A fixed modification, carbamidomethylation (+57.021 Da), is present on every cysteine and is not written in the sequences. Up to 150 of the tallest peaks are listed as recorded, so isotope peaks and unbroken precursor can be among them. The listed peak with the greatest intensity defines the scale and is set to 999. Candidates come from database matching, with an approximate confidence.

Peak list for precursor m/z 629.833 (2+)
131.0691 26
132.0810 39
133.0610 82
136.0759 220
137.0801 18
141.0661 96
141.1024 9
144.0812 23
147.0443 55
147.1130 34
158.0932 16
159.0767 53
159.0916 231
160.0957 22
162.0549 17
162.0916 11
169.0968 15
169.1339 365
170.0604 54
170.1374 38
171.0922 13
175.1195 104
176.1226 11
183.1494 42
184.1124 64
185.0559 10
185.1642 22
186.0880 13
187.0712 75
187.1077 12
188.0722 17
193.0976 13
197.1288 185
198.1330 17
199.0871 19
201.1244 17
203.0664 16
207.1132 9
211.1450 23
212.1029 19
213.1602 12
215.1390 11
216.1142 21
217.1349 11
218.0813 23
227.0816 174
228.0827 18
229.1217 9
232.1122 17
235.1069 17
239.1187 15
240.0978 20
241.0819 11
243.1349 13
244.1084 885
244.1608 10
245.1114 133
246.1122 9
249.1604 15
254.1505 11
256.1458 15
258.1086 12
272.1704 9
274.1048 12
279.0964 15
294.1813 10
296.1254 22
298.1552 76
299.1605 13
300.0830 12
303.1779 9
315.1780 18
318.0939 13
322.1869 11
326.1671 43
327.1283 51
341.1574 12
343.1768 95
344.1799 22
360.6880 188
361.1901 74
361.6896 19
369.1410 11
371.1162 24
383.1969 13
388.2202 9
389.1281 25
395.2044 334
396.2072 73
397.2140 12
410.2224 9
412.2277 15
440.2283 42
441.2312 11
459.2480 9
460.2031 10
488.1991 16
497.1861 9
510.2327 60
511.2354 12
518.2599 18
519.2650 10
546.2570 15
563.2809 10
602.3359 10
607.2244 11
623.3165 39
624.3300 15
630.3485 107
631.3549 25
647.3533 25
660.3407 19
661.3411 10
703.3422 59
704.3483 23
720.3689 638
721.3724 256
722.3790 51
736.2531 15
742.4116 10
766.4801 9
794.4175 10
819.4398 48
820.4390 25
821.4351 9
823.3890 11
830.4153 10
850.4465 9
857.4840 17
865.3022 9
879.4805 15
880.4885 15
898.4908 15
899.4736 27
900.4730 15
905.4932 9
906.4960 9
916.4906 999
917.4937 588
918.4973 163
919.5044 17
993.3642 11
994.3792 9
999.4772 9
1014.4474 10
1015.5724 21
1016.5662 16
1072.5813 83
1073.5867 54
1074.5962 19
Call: WGVPVPLDGYR (confidence 0.99)
Formula: C60H87N15O15
Theoretical neutral mass: 1257.6506 Da
Share of listed intensity explained: 74%
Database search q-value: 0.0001
Measured neutral mass: 1257.651 Da
Order not fixed by the main ion series: G9-Y10
Assignments:
ion	m/z
imm(Y)	136.08
imm(Y) isotope	137.08
y(1)-NH3+	158.09
imm(W)	159.09
imm(W) isotope	160.10
internal-VP-CO	169.13
internal-VP-CO isotope	170.14
y(1)+	175.12
y(1)+ isotope	176.12
internal-PL-CO	183.15
internal-VP	197.13
internal-VP isotope	198.13
internal-PL	211.15
a(2)+	216.11
b(2)+	244.11
b(2)+ isotope	245.11
b(2)+ 2nd isotope	246.11
internal-GVP	254.15
internal-PVP	294.18
b(3)+	343.18
b(3)+ isotope	344.18
y(6)++	360.69
y(6)++ isotope	361.19
y(6)++ 2nd isotope	361.69
y(3)+	395.20
y(3)+ isotope	396.21
y(3)+ 2nd isotope	397.21
y(7)++	410.22
b(4)+	440.23
b(4)+ isotope	441.23
y(4)+	510.23
y(4)+ isotope	511.24
internal-PLDGY	546.26
y(5)+	623.32
y(6)-NH3+	703.34
y(6)-NH3+ isotope	704.35
y(6)+	720.37
y(6)+ isotope	721.37
y(6)+ 2nd isotope	722.38
y(7)+	819.44
y(7)+ isotope	820.44
y(7)+ 2nd isotope	821.44
y(8)+	916.49
y(8)+ isotope	917.49
y(8)+ 2nd isotope	918.50
y(8)+ 3rd isotope	919.50
y(10)+	1072.58
y(10)+ isotope	1073.59
y(10)+ 2nd isotope	1074.60

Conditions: Organism: Bombyx mori. Recorded for this sample: material: whole animal; time: egg, freshly laid (white); stage: egg. The enzyme used for digestion was trypsin. Acquisition details: instrument Orbitrap Exploris 480, fragmentation HCD.